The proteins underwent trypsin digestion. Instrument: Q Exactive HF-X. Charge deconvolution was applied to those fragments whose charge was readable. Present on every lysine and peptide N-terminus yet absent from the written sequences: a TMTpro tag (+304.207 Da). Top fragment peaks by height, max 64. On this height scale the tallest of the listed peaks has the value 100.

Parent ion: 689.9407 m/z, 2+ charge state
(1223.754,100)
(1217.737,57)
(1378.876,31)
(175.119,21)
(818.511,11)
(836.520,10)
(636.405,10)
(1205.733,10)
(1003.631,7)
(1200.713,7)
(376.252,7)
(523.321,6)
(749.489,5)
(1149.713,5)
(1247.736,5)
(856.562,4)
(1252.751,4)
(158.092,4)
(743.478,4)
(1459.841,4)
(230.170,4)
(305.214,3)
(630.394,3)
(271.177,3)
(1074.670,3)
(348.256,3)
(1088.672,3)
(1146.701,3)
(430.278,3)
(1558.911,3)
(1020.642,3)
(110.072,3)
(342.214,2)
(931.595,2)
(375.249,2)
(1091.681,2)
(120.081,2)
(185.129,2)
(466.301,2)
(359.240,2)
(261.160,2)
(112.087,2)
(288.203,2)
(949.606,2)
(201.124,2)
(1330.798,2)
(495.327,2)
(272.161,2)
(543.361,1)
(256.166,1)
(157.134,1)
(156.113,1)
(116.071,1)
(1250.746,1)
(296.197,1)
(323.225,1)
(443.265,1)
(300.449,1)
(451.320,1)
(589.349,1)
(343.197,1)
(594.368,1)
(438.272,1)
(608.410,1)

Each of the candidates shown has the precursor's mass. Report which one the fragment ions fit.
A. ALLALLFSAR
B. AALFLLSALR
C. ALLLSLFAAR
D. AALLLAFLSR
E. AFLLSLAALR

Answer E: AFLLSLAALR.

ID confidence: 99%
Fragment annotation: 112.087 [imm. R-NH3] | 120.081 [imm. F] | 158.092 [y(1)-NH3] | 175.119 [y(1)] | 256.166 [internal LAA] | 271.177 [y(2)-NH3] | 272.161 [internal SLA] | 288.203 [y(2)] | 305.214 [tag ion] | 342.214 [y(3)-NH3] | 343.197 [internal SLAA] | 348.256 [a(1)] | 359.240 [y(3)] | 376.252 [b(1)] | 430.278 [y(4)] | 495.327 [a(2)] | 523.321 [b(2)] | 543.361 [y(5)] | 608.410 [a(3)] | 630.394 [y(6)] | 636.405 [b(3)] | 743.478 [y(7)] | 749.489 [b(4)] | 818.511 [b(5)-H2O] | 836.520 [b(5)] | 856.562 [y(8)] | 931.595 [b(6)-H2O] | 949.606 [b(6)] | 1003.631 [y(9)] | 1020.642 [b(7)] | 1091.681 [b(8)] | 1378.876 [parent]